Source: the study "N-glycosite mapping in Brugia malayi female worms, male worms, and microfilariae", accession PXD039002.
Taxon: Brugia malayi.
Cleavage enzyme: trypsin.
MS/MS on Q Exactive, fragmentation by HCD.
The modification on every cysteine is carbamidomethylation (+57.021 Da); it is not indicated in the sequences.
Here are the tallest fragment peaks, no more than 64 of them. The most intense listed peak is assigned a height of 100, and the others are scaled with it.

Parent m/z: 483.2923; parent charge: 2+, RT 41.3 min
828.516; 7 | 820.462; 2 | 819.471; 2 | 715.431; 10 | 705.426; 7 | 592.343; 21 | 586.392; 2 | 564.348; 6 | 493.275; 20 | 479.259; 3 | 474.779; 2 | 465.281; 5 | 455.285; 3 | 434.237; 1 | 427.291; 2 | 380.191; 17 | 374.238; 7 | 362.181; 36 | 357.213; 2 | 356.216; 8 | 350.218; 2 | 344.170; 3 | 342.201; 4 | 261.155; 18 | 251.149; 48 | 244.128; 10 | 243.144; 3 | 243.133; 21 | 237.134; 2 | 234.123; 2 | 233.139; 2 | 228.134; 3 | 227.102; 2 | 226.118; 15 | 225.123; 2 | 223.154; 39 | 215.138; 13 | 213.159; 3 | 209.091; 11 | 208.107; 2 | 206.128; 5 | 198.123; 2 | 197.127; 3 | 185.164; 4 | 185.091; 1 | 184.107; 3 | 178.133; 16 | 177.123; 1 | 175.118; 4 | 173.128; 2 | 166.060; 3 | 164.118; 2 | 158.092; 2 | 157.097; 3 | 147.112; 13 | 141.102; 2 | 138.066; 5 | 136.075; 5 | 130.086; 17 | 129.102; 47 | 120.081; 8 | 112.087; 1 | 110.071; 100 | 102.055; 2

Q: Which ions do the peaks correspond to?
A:
147.112 → y1 +K
261.155 → y2 +N
374.238 → y3 +I
586.392 → y5 +LV
715.431 → y6 +E
828.516 → y7 +L
251.149 → b2 +HL
380.191 → b3 +E
493.275 → b4 +L
592.343 → b5 +V
705.426 → b6 +I
819.471 → b7 +N
129.102 → y1-H2O
130.086 → y1-NH3
243.144 → y2-H2O
244.128 → y2-NH3
357.213 → y3-NH3
233.139 → b2-H2O
362.181 → b3-H2O
223.154 → a2
465.281 → a4
564.348 → a5
474.779 → p-NH3++
185.164 → int LV-CO
213.159 → int LV
215.138 → int LE-CO
225.123 → int LE-H2O
228.134 → int IN
243.133 → int LE
342.201 → int ELV
356.216 → int LEL
455.285 → int LELV
102.055 → immonium E
110.071 → immonium H

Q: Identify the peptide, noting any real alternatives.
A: HLELVINK (0.99)

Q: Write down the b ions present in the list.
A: b2, b3, b4, b5, b6 and b7.

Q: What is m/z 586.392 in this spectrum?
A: At m/z 586.392: y5, corresponding to the last 5 residues (LVINK), charge 1+.